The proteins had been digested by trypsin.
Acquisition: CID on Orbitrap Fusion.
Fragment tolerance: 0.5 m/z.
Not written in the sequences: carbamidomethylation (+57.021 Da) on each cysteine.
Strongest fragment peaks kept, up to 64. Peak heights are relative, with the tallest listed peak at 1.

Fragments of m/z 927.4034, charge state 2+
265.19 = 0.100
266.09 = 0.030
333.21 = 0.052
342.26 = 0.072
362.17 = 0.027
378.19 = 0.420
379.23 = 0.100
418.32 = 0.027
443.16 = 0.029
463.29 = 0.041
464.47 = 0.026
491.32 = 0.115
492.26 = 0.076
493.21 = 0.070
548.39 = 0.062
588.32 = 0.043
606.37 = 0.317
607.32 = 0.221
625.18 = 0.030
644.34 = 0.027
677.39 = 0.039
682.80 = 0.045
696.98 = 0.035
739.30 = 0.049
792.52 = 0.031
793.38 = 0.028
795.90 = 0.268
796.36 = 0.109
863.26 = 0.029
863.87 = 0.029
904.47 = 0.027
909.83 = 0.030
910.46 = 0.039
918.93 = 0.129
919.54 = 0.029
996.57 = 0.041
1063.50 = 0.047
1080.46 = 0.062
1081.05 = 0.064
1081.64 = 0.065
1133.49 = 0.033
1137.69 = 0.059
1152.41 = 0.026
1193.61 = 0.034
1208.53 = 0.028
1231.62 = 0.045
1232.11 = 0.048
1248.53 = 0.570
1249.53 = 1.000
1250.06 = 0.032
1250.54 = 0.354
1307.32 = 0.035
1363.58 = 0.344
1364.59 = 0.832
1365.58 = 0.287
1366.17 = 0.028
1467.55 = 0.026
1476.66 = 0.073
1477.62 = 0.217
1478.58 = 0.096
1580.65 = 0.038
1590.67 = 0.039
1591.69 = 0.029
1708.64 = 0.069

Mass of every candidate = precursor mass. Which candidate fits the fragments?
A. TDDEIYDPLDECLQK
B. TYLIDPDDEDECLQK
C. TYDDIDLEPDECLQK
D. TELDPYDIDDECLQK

B, sequence TYLIDPDDEDECLQK.

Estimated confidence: high
Interpreted peaks:
b2	265.19
b3	378.19
b3 isotope	379.23
a4	463.29
b4	491.32
y4	548.39
b5-H2O	588.32
b5	606.37
y5	677.39
y6	792.52
y7-NH3	904.47
y9-H2O	1133.49
y10	1248.53
y11	1363.58
y12	1476.66